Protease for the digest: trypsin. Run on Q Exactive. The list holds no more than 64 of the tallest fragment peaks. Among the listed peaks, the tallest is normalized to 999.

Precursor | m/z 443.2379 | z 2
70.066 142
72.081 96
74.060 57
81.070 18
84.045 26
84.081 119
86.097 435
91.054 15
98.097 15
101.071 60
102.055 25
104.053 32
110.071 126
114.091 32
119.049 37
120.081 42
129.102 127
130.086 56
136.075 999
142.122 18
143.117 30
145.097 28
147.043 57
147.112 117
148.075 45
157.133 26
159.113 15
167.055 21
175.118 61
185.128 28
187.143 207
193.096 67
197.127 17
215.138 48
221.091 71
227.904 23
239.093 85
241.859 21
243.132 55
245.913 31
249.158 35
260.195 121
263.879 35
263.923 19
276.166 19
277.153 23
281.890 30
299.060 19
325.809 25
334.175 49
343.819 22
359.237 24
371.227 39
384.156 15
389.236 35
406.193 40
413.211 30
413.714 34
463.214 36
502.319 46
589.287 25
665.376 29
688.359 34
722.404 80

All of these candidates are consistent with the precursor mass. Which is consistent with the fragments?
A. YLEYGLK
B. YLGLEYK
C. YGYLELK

It is C, YGYLELK. Series b and y, matched ions: 5 for A, 4 for B and 8 for C.

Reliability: very strong
Ion assignments:
84.045,imm. E-18
84.081,imm. K-17
86.097,imm. L/I
102.055,imm. E
129.102,y1-18
130.086,y1-17
136.075,imm. Y
147.112,y1
193.096,a2
215.138,int(LE-28)
221.091,b2
243.132,int(LE)
249.158,int(YL-28)
260.195,y2
277.153,int(YL)
334.175,int(GYL)
371.227,y3-18
384.156,b3
389.236,y3
406.193,int(YLE)
463.214,int(GYLE)
502.319,y4
665.376,y5
722.404,y6